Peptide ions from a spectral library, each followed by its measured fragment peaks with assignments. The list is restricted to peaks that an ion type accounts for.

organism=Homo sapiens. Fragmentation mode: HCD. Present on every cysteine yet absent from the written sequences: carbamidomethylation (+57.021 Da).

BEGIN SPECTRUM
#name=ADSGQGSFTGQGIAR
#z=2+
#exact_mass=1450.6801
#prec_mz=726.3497
# Peak m/z;RA;Ion
145.061;0.076;int SG
159.077;0.043;a2
175.119;0.125;y1
186.088;0.073;int GQ
187.072;0.109;b2
246.157;0.219;y2
255.109;0.035;int SGQ-H2O
256.093;0.035;b3-H2O
273.120;0.153;int SGQ
274.102;0.069;b3
313.114;0.144;b4-H2O
330.141;0.115;int SGQG
331.127;0.034;b4
359.241;0.031;y3
388.147;0.032;int DSGQ
416.263;0.209;y4
441.174;0.052;b5-H2O
442.160;0.048;b5-NH3
459.184;0.087;b5
498.194;0.040;b6-H2O
516.208;0.031;b6
544.324;0.056;y5
552.287;0.065;y11-H2O++
581.287;0.052;y12-NH3++
585.227;0.034;b7-H2O
589.801;0.034;y12++
601.344;0.474;y6
624.310;0.054;y13-H2O++
624.807;0.063;y13-NH3++
702.391;0.490;y7
717.842;0.075;parent-NH3++
732.295;0.044;b8-H2O
833.348;0.031;b9-H2O
849.461;0.430;y8
936.492;0.306;y9
975.504;0.076;y10-H2O
976.495;0.049;y10-NH3
993.513;1.000;y10
1104.555;0.042;y11-NH3
1121.575;0.098;y11
1161.561;0.027;y12-NH3
1178.594;0.076;y12
1265.623;0.028;y13
END SPECTRUM
Est. probability: 99%

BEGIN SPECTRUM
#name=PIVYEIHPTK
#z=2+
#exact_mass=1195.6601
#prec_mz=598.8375
# Peak m/z;RA;Ion
84.045;0.043;imm E-H2O
84.081;0.053;imm K-NH3
86.097;0.202;imm L/I
102.055;0.073;imm E
110.072;0.227;imm H
129.102;0.080;y1-H2O
130.086;0.036;y1-NH3
136.076;0.078;imm Y
147.113;0.132;y1
183.149;1.000;a2
185.165;0.043;int IV-CO
199.107;0.028;int PT
211.144;0.617;b2
213.161;0.023;int IV
235.118;0.056;int HP
248.160;0.035;y2
293.113;0.029;int YE
310.212;0.136;b3
327.204;0.023;y3-H2O
345.213;0.253;y3
380.191;0.038;int EIH
392.182;0.042;int VYE
464.263;0.066;y4-H2O
482.272;0.084;y4
505.268;0.027;int IVYE
543.257;0.106;int YEIH
595.354;0.050;y5
602.320;0.055;b5
715.401;0.023;b6
724.397;0.091;y6
852.453;0.033;b7
869.453;0.039;y7-H2O
887.461;0.285;y7
968.515;0.032;y8-H2O
986.530;0.424;y8
1099.615;0.083;y9
END SPECTRUM
Est. probability: 99%